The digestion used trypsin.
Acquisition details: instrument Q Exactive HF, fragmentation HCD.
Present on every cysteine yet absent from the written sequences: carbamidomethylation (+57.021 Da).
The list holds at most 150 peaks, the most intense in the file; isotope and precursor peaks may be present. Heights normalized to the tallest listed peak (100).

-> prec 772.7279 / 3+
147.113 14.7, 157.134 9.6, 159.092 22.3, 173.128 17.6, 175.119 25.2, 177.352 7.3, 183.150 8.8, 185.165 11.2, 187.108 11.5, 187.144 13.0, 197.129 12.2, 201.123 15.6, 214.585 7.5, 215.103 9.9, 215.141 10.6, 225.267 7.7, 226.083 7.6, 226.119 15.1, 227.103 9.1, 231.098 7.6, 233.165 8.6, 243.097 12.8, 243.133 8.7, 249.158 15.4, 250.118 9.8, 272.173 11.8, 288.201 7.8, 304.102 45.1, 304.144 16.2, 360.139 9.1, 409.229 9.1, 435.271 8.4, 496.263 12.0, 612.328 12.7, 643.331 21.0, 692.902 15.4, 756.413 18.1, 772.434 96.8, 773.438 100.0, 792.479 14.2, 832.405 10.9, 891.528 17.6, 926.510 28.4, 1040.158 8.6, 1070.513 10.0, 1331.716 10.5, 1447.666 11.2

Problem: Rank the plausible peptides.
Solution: IRFHDYLGDSWGILFSHPR
Assignment confidence: 99%
Other candidates: n/a

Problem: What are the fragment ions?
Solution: 159.092 = W immonium | 175.119 = y1 | 272.173 = y2 | 409.229 = y3 | 496.263 = y4 | 643.331 = y5 | 756.413 = y6 | 832.405 = b6 | 926.510 = y8 | 1447.666 = b12

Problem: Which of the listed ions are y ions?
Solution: y1, y2, y3, y4, y5, y6 and y8.

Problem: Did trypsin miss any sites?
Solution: Uncut after R2; total 1.

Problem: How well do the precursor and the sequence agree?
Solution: The m/z should be 772.7273 in theory, so the error is +0.8 ppm.

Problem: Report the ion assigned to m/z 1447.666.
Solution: Ion b12 is the peak at m/z 1447.666: the first 12 residues (IRFHDYLGDSWG), charge 1+.